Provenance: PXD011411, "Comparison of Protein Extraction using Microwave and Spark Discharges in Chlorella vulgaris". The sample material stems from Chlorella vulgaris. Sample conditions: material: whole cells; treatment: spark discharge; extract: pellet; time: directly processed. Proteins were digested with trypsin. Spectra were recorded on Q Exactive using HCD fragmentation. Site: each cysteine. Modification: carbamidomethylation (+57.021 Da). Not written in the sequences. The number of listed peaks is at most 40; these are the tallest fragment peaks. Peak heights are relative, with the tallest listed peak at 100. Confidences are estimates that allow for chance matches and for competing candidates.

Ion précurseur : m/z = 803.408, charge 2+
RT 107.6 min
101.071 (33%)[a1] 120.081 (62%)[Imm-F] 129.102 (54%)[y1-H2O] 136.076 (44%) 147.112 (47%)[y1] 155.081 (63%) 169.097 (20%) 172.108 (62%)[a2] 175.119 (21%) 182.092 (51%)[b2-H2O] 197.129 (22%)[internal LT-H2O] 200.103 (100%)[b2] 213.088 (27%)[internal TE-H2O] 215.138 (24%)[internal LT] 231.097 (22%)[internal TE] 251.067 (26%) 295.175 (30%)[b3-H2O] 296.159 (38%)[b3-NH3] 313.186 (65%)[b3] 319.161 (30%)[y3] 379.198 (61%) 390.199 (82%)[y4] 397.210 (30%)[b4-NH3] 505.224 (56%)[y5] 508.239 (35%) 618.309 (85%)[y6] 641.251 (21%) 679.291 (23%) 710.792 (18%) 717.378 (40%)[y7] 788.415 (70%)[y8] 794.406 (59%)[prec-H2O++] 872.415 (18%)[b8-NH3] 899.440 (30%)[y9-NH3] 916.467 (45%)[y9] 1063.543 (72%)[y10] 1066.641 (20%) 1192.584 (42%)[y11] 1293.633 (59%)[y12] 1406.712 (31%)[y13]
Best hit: QALTEFQAVLDAGDK
Chance of being right: 99%
Mods: none
Monoisotopic mass: 1604.8046 Da
Share of listed intensity explained: 80%
Cleavages seen: 12 of 14
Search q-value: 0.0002
Taxon: Chlorella vulgaris
Observed mass: 1604.801 Da
Residues whose order the peaks leave open: Q1-A2, G13-D14